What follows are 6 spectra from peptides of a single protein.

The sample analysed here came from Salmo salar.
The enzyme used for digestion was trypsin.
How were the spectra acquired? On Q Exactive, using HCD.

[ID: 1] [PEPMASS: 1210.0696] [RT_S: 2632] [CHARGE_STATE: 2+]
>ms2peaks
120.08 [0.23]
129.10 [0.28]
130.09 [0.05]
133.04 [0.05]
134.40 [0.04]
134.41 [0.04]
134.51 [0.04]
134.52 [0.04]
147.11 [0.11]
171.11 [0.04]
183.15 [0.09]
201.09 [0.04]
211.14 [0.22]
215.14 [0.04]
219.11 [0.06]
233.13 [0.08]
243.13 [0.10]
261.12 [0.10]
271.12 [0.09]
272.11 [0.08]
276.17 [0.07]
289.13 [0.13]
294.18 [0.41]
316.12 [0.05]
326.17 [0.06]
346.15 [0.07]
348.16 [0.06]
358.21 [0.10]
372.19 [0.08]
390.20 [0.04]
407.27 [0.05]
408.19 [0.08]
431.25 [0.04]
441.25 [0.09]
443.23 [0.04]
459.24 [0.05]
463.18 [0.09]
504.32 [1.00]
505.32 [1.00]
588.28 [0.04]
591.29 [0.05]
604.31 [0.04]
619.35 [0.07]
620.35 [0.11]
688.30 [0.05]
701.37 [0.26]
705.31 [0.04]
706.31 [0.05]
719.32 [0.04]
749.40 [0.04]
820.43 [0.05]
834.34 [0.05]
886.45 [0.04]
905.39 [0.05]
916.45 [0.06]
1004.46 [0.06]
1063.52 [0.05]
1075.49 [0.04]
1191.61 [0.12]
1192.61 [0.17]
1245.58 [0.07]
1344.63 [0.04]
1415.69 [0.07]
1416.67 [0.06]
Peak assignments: 147.11 y(1), 294.18 y(2), 441.25 y(3), 604.31 y(4), 701.37 y(5), 886.45 y(7), 1245.58 y(10), 1344.63 y(11), 1415.69 y(12), 289.13 b(2), 346.15 b(3), 459.24 b(4), 588.28 b(5), 719.32 b(6), 834.34 b(7), 905.39 b(8), 1004.46 b(9), 1075.49 b(10), 129.10 y(1)-H2O, 130.09 y(1)-NH3, 276.17 y(2)-H2O, 271.12 b(2)-H2O, 272.11 b(2)-NH3, 133.04 a(1), 431.25 a(4), 316.12 EEG internal, 408.19 PYF internal, 120.08 imm. F
Proposed peptides:
1. C[Carbamidomethyl]KGLEMDAVAVTEEGQPYFFK 99%

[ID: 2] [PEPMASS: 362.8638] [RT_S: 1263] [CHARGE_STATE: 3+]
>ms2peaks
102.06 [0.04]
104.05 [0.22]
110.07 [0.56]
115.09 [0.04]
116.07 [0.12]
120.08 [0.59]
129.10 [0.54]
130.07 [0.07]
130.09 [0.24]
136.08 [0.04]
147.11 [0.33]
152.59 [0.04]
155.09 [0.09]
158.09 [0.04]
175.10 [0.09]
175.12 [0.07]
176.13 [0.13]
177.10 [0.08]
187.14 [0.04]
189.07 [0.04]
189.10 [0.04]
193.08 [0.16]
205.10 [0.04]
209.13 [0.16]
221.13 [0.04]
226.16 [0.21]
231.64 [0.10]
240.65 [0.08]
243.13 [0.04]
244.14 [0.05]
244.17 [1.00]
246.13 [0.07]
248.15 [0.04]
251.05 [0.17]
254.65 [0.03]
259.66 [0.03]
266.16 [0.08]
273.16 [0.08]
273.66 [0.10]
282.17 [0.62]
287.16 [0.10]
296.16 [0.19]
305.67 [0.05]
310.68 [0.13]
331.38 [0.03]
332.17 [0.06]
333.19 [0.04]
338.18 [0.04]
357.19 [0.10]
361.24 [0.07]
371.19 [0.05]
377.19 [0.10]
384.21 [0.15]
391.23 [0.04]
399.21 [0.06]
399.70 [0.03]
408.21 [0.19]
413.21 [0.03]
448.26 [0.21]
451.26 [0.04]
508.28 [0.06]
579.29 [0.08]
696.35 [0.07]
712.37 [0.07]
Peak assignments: 147.11 y(1), 244.17 y(2), 391.23 y(3), 448.26 y(4), 579.29 y(5), 266.16 b(2), 508.28 b(4), 254.65 b(4)++, 696.35 b(6), 129.10 y(1)-H2O, 130.09 y(1)-NH3, 226.16 y(2)-H2O, 248.15 b(2)-H2O, 361.24 b(3)-H2O, 413.21 b(7)-H2O++, 177.10 GF-CO internal, 189.07 MG internal, 205.10 GF internal, 243.13 LE internal, 102.06 imm. E, 104.05 imm. M, 110.07 imm. H, 120.08 imm. F
Proposed peptides:
1. HKLEMGFPK 99%

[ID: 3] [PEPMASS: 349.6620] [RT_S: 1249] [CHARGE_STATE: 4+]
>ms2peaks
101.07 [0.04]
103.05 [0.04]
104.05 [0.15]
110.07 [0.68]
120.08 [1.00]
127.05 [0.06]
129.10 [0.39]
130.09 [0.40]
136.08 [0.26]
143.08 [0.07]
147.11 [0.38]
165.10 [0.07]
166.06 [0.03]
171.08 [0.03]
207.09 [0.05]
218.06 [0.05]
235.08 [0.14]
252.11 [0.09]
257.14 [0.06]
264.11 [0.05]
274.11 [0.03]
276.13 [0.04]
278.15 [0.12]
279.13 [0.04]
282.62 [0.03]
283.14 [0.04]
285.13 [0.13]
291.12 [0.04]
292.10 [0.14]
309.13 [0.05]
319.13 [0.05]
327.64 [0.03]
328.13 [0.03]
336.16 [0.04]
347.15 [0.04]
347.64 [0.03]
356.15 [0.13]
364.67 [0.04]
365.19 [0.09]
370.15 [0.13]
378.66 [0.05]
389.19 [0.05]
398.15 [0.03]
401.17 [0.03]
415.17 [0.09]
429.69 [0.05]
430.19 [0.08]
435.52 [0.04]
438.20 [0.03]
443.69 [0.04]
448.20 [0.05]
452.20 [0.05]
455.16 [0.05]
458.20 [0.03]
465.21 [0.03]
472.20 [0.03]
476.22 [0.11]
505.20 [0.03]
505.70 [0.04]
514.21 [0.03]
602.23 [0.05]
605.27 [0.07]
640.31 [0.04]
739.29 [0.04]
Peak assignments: 147.11 y(1), 278.15 y(2), 365.19 y(3), 640.31 y(5), 389.19 y(6)++, 309.13 b(3), 472.20 b(4), 378.66 b(6)++, 452.20 b(7)++, 129.10 y(1)-H2O, 130.09 y(1)-NH3, 476.22 y(4)-NH3, 291.12 b(3)-H2O, 292.10 b(3)-NH3, 455.16 b(4)-NH3, 602.23 b(5)-NH3, 739.29 b(6)-NH3, 370.15 b(6)-NH3++, 443.69 b(7)-NH3++, 252.11 NH internal, 257.14 FH-CO internal, 276.13 FQ internal, 285.13 FH internal, 415.17 NHY internal, 448.20 HYF internal, 101.07 imm. Q, 104.05 imm. M, 110.07 imm. H, 120.08 imm. F, 136.08 imm. Y
Proposed peptides:
1. GNHYFHFQSMK 99%

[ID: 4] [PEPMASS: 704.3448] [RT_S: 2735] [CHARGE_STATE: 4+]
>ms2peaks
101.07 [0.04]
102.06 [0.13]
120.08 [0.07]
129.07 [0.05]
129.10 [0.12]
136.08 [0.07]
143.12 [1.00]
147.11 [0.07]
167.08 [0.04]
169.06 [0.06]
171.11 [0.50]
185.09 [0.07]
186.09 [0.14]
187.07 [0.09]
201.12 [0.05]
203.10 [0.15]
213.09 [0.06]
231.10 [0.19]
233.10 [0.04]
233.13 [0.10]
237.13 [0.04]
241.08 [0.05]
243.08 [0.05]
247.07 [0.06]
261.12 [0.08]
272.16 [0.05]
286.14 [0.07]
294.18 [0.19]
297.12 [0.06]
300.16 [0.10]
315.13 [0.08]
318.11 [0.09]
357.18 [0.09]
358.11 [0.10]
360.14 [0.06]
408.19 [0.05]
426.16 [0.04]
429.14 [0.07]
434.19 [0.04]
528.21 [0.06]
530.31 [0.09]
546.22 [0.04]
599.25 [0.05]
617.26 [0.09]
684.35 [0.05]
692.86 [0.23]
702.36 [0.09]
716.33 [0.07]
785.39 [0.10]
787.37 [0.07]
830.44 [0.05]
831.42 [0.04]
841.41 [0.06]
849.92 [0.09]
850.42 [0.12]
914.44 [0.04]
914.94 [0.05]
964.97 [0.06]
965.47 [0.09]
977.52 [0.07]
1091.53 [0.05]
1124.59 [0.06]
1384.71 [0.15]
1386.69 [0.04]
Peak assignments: 147.11 y(1), 294.18 y(2), 530.31 y(4), 702.36 y(6), 977.52 y(8), 1124.59 y(9), 1384.71 y(11), 692.86 y(11)++, 785.39 y(13)++, 849.92 y(14)++, 914.44 y(15)++, 964.97 y(16)++, 171.11 b(2), 300.16 b(3), 546.22 b(5), 617.26 b(6), 716.33 b(7), 787.37 b(8), 129.10 y(1)-H2O, 684.35 y(6)-H2O, 528.21 b(5)-H2O, 599.25 b(6)-H2O, 143.12 a(2), 272.16 a(3), 186.09 GQ internal, 187.07 DA internal, 201.12 VT internal, 203.10 TE-CO internal, 213.09 TE-H2O internal, 231.10 TE internal, 233.13 PY-CO internal, 237.13 HV internal, 247.07 MD internal, 261.12 PY internal, 286.14 DAV internal, 297.12 EGQ-H2O internal, 315.13 EGQ internal, 318.11 MDA internal, 357.18 DAVA internal, 360.14 TEE internal, 408.19 PYF internal, 101.07 imm. Q, 102.06 imm. E, 120.08 imm. F, 136.08 imm. Y, 850.42 y(14)++ isotope, 914.94 y(15)++ isotope, 965.47 y(16)++ isotope
Proposed peptides:
1. GLEMDAVAVTEEGQPYFFKGDHVFK 99%

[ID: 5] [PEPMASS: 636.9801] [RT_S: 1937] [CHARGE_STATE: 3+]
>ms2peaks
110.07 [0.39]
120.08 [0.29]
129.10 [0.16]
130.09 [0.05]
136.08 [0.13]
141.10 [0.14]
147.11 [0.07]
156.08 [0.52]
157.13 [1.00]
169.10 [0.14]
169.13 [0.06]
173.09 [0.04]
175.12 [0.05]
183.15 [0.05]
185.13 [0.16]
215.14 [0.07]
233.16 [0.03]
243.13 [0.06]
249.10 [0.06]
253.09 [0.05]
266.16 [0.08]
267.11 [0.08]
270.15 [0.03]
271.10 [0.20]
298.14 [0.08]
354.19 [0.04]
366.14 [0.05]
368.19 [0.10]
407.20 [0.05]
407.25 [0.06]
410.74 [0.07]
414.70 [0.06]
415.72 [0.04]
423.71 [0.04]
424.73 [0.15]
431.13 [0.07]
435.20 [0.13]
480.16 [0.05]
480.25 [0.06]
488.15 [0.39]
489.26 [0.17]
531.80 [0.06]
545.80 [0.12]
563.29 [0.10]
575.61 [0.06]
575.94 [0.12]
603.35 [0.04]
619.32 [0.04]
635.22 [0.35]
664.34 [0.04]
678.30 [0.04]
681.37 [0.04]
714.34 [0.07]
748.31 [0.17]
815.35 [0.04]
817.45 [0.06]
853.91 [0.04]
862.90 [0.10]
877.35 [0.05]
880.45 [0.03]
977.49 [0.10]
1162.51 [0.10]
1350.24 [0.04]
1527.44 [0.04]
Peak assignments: 156.08 y(1), 271.10 y(2), 431.13 y(3), 488.15 y(4), 635.22 y(5), 748.31 y(6), 877.35 y(7), 1162.51 y(10), 714.34 y(12)++, 862.90 y(15)++, 575.61 y(15)+++, 185.13 b(2), 619.32 b(6), 424.73 b(8)++, 253.09 y(2)-H2O, 415.72 b(8)-H2O++, 157.13 a(2), 141.10 PA-CO internal, 169.10 PA internal, 173.09 TA internal, 215.14 LE-CO internal, 243.13 LE internal, 249.10 EH-H2O internal, 266.16 HK internal, 267.11 EH internal, 298.14 PAE internal, 435.20 PAEH internal, 480.16 FGC[Carbamidomethyl]D internal, 563.29 PAEHK internal, 664.34 PAEHKT internal, 110.07 imm. H, 120.08 imm. F, 575.94 y(15)+++ isotope
Proposed peptides:
1. AIPAEHKTALELFGC[Carbamidomethyl]DH 99%

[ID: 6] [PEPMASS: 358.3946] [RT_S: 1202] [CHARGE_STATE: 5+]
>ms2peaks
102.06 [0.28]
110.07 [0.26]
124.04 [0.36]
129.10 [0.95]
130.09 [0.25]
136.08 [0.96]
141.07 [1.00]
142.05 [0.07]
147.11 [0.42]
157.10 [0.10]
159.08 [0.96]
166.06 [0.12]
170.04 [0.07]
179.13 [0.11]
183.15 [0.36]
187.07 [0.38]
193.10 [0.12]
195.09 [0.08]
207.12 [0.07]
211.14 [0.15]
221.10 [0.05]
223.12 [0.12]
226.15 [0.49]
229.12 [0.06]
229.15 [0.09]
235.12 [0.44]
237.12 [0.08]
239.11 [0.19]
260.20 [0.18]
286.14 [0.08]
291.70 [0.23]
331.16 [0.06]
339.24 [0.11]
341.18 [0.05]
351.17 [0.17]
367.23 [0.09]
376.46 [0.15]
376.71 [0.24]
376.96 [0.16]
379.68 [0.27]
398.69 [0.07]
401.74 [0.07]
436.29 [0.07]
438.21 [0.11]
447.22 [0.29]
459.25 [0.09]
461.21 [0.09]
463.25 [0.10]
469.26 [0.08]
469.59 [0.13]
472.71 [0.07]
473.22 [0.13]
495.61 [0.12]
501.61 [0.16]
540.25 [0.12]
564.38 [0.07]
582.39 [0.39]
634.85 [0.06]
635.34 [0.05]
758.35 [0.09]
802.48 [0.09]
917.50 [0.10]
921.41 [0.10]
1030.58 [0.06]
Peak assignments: 147.11 y(1), 260.20 y(2), 179.13 y(3)++, 582.39 y(5), 291.70 y(5)++, 802.48 y(7), 401.74 y(7)++, 917.50 y(8), 459.25 y(8)++, 1030.58 y(9), 634.85 y(11)++, 469.26 y(12)+++, 501.61 y(13)+++, 157.10 b(2), 286.14 b(3), 758.35 b(7), 379.68 b(7)++, 130.09 y(1)-NH3, 339.24 y(3)-H2O, 129.10 a(2), 436.29 PKPL internal, 473.22 PHTH internal, 102.06 imm. E, 110.07 imm. H, 136.08 imm. Y, 469.59 y(12)+++ isotope
Proposed peptides:
1. VGEPHTHLDGYPKPLK 99%

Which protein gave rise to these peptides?
Hemopexin (hpxa, A0A1S3PQV6).

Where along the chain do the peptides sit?
CKGLEMDAVAVTEEGQPYFFK (52-72), GLEMDAVAVTEEGQPYFFKGDHVFK (54-78), HKLEMGFPK (135-143), VGEPHTHLDGYPKPLK (332-347), GNHYFHFQSMK (415-425), AIPAEHKTALELFGCDH (432-448).

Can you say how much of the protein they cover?
Out of 448 residues, 80; that is 18%.